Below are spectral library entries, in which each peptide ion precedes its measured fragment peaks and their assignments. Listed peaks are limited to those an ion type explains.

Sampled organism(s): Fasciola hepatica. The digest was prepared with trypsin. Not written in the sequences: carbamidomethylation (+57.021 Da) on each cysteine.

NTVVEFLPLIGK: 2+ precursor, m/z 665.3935
188.107 23 a2
216.097 17 b2
287.166 12 a3
297.148 29 b3-H2O
315.162 42 b3
527.360 35 y5
640.434 25 y6
787.511 17 y7
916.543 53 y8
1015.622 100 y9
1114.676 36 y10
Estimated probability: 99%

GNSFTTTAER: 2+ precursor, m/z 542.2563
172.069 12 b2
375.195 16 y3
476.240 24 y4
507.232 13 b5
577.304 31 y5
678.346 71 y6
825.416 100 y7
894.429 40 y8-H2O
912.447 81 y8
1083.518 66 precursor
Estimated probability: 99%

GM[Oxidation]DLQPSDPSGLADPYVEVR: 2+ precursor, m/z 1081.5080
274.190 5 y2
302.083 3 b3-H2O
320.094 32 b3
357.174 5 int DLQ
403.234 5 y3
433.173 33 b4
541.259 5 int PSGLAD
561.229 35 b5
762.428 28 y6
801.403 7 y15++
860.350 20 b8
877.429 10 y7
948.476 16 y8
1118.581 10 y10
1205.622 3 y11
1302.664 63 y12
1400.588 5 b14
1400.667 3 y13-NH3
1417.678 13 y13
1583.771 5 y15-H2O
1601.769 100 y15
1712.823 7 y16-NH3
1759.817 3 b17
Estimated probability: 99%